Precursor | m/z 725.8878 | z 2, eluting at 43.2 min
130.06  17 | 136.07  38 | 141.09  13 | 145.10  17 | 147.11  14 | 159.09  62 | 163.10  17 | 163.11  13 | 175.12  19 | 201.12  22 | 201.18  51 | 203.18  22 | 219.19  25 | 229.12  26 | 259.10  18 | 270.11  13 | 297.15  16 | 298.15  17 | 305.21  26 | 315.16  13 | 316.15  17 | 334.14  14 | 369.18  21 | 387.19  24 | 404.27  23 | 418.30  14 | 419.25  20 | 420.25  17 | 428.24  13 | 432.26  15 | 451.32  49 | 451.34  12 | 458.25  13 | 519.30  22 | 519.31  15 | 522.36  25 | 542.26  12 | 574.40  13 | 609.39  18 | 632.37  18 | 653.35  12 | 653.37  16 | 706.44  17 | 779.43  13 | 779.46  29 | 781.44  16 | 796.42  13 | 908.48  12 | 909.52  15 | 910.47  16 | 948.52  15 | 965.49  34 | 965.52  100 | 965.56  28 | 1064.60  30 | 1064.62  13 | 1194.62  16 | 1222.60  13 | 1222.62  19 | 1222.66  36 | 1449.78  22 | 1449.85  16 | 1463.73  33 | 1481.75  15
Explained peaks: 175.12 -> y1+, 432.26 -> y4+, 519.30 -> y5+, 632.37 -> y6+, 779.43 -> y7+, 908.48 -> y8+, 965.49 -> y9+, 1222.62 -> y12+, 229.12 -> b2+, 316.15 -> b3+, 387.19 -> b4+, 369.18 -> b4-H2O+, 201.12 -> a2+
Best hit: VESAVGEFLSTVGR
Posterior probability: 99%
Could also be: none close
Calculated monoisotopic mass: 1449.7464 Da
Matched intensity: 19%
Cleavages seen: 10 of 13
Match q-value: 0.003

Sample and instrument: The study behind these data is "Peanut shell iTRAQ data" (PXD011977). Sample origin: Arachis hypogaea. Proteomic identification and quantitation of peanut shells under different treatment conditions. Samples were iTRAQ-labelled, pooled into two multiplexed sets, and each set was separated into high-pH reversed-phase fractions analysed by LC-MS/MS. Sample details: run type: fraction series; material: shell; extract: high-pH reversed-phase peptide fraction; itraq channels: mixed treatment conditions. The digestion used trypsin. Tandem mass spectra were obtained on TripleTOF 5600.